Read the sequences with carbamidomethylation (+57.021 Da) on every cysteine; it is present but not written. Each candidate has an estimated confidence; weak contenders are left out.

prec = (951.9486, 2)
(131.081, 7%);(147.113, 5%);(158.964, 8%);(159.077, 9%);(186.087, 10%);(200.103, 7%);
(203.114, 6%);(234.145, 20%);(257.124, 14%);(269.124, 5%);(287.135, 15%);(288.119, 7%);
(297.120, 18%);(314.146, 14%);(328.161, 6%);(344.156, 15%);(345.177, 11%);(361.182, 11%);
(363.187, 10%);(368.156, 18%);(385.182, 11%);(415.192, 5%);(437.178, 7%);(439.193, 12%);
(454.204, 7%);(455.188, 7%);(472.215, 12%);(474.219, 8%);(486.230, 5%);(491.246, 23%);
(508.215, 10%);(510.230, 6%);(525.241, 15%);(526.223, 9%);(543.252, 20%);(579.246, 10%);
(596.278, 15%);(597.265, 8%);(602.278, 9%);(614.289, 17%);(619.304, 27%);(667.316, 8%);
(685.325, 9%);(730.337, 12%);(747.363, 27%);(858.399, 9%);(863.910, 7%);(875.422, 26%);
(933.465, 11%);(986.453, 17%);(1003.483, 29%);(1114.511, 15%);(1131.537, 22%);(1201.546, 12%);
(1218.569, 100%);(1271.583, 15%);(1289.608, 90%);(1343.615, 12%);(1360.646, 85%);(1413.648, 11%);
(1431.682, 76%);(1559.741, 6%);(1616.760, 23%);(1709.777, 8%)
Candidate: SAQGQAAASQQQQQQESK - confident, 99%
PTMs: none; Matched intensity: 85%; Cleavages seen: 16 of 17; Species: Nitrososphaera viennensis; Neutral mass: 1901.883 Da; Termini: one end was not made by the enzyme; Residues whose order the peaks leave open: S1-A2
Peaks accounted for: a2 = 131.081, y1 = 147.113, b2 = 159.077, int. QG = 186.087, int. AQ = 200.103, y2 = 234.145, int. QQ = 257.124, b3-H2O = 269.124, b3 = 287.135, int. QGQ = 314.146, int. GQAA = 328.161, b4 = 344.156, y3-H2O = 345.177, y3 = 363.187, int. QQQ = 385.182, int. ASQQ = 415.192, b5-H2O = 454.204, b5-NH3 = 455.188, b5 = 472.215, y4-NH3 = 474.219, y4 = 491.246, b6-H2O = 525.241, b6-NH3 = 526.223, b6 = 543.252, b7-H2O = 596.278, b7-NH3 = 597.265, y5-NH3 = 602.278, b7 = 614.289, y5 = 619.304, b8-H2O = 667.316, b8 = 685.325, y6-NH3 = 730.337, y6 = 747.363, y7-NH3 = 858.399, y16-H2O(2+) = 863.910, y7 = 875.422, y8-NH3 = 986.453, y8 = 1003.483, y9-NH3 = 1114.511, y9 = 1131.537, y10-NH3 = 1201.546, y10 = 1218.569, y11 = 1289.608, y12-NH3 = 1343.615, y12 = 1360.646, y13 = 1431.682, y14 = 1559.741, y15 = 1616.760

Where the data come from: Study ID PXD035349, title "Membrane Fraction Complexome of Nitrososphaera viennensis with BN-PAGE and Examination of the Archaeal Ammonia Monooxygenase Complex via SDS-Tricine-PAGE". Source species: Nitrososphaera viennensis EN76. Experimental condition: strain: EN76; material: membrane fraction; medium: freshwater medium with ammonium chloride and pyruvate; setting: continuous bioreactor culture; extract: n-dodecyl-beta-D-maltoside solubilised membrane proteins, gel bands. Digestion enzyme: trypsin. Mass spectrometer: Q Exactive HF. Processing: isotope clusters collapsed and converted to charge 1; other peaks left as measured.